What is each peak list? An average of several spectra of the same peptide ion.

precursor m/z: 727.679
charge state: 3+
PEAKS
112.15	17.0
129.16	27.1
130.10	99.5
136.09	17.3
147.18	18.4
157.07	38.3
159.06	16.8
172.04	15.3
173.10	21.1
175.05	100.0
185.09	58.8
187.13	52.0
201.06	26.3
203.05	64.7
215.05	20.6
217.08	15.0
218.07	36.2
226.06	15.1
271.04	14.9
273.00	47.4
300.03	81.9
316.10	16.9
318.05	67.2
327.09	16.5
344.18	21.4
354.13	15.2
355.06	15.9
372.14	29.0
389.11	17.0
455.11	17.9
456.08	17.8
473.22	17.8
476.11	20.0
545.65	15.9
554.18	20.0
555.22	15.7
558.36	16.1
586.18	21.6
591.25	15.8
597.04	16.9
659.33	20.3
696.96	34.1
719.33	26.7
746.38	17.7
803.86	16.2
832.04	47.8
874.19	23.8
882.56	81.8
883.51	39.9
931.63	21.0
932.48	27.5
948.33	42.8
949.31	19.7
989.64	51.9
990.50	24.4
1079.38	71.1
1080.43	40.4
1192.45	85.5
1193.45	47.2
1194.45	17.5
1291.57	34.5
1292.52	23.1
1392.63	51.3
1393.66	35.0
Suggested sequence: TTDVTGN(deam)VTVIMNDKDEEAK, 0.85 or TTDVTGNVTVIMN(deam)DKDEEAK, 0.10
The fragments leave the site open.
PTMs: deamidation on N7
Calculated monoisotopic mass: 2180.0155 Da
Matched intensity: 56%
Order not fixed by the main ion series: N13-D14
Peak assignments, taking the likeliest candidate: 147.18 [y1]; 175.05 [a2]; 201.06 [y2-NH3]; 203.05 [b2]; 218.07 [y2]; 300.03 [b3-H2O]; 318.05 [b3]; 389.11 [a4]; 476.11 [y4]; 591.25 [y5]; 597.04 [y10(2+)]; 696.96 [y12(2+)]; 719.33 [y6]; 746.38 [y13(2+)]; 803.86 [y14(2+)]; 832.04 [y15(2+)]; 882.56 [y16(2+)]; 932.48 [y17(2+)]; 948.33 [y8]; 949.31 [y8 M+1]; 1079.38 [y9]; 1080.43 [y9 M+1]; 1192.45 [y10]; 1193.45 [y10 M+1]; 1291.57 [y11]; 1292.52 [y11 M+1]; 1392.63 [y12]; 1393.66 [y12 M+1]

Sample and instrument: The sample was taken from Zea mays. Note that fragmentation was by HCD. Fragments were measured at unit resolution, so match them within 0.5 m/z.